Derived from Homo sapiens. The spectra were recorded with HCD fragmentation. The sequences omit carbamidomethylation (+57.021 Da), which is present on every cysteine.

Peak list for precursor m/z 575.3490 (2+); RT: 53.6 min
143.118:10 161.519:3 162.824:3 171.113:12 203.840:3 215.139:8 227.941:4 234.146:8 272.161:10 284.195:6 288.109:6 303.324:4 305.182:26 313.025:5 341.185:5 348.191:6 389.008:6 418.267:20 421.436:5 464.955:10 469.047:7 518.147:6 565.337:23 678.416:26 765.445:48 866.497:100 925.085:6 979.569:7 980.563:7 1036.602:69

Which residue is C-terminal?
Lysine, K.

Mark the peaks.
234.146  y2
305.182  y3
418.267  y4
565.337  y5
678.416  y6
765.445  y7
866.497  y8
979.569  y9
1036.602  y10
171.113  b2
284.195  b3
143.118  a2
215.139  int(IT)
272.161  int(GIT)
348.191  int(SLF)

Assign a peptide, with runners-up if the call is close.
IGITSLFIASK
Conf.: confident, 99%